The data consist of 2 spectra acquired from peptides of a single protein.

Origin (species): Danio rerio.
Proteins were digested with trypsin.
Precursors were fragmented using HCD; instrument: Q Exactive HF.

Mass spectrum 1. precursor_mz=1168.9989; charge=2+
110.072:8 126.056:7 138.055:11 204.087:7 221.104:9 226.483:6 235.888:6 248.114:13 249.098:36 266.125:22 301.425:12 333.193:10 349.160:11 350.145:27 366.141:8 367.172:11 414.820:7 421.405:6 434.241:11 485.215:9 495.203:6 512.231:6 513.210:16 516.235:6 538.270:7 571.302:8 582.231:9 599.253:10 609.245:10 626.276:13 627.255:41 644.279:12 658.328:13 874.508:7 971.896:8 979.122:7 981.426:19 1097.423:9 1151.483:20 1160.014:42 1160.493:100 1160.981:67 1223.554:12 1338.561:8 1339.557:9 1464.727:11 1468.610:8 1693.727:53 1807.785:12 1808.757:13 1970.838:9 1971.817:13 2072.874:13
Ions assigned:
- 333.19: y(2) +WK
- 434.24: y(3) +T
- 571.30: y(4) +H
- 658.33: y(5) +S
- 981.43: y(7) +C[+57.0215]Y
- 1223.55: y(9) +LE
- 1693.73: y(13)
- 1807.79: y(14) +N
- 1970.84: y(15) +Y
- 266.13: b(2) +QH
- 367.17: b(3) +T
- 644.28: b(5) +YN
- 248.11: b(2)-18
- 249.10: b(2)-17
- 349.16: b(3)-18
- 350.15: b(3)-17
- 512.23: b(4)-18
- 513.21: b(4)-17
- 626.28: b(5)-18
- 627.26: b(5)-17
- 1097.42: b(9)-17
- 1339.56: b(11)-17
- 1160.49: parent-17^2
- 110.07: imm(H)
Best candidate: QHTYNPEEDLEC[+57.0215]YSHTWK
Match probability: 99%
Could also be: none in contention

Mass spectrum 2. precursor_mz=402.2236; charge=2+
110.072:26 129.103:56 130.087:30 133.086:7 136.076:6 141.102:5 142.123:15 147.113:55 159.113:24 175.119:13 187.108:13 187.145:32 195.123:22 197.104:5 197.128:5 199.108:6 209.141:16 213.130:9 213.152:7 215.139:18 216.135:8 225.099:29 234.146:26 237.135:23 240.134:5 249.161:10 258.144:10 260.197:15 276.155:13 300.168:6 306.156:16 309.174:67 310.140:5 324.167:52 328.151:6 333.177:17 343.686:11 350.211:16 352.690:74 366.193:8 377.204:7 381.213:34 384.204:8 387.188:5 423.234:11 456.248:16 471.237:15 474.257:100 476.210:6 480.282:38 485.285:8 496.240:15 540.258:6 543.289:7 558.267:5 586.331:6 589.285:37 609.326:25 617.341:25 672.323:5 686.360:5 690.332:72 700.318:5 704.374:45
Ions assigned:
- 147.11: y(1) +K
- 234.15: y(2) +S
- 381.21: y(3) +F
- 480.28: y(4) +V
- 617.34: y(5) +H
- 309.17: y(5)^2
- 704.37: y(6) +S
- 352.69: y(6)^2
- 187.11: b(2) +VS
- 324.17: b(3) +H
- 423.23: b(4) +V
- 129.10: y(1)-18
- 130.09: y(1)-17
- 216.14: y(2)-18
- 300.17: y(5)-18^2
- 686.36: y(6)-18
- 343.69: y(6)-18^2
- 306.16: b(3)-18
- 159.11: a(2)
- 197.10: int SH-28
- 209.14: int HV-28
- 225.10: int SH
- 237.14: int HV
- 384.20: int HVF
- 471.24: int SHVF
- 110.07: imm(H)
Best candidate: VSHVFSK
Match probability: 99%
Could also be: none in contention

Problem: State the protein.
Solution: F-box only protein 50 (nccrp1, Q568V3).

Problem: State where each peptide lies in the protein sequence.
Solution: QHTYNPEEDLECYSHTWK (170-187), VSHVFSK (189-195).

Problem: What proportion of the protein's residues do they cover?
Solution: Sequence coverage: 25/237 residues, 11%.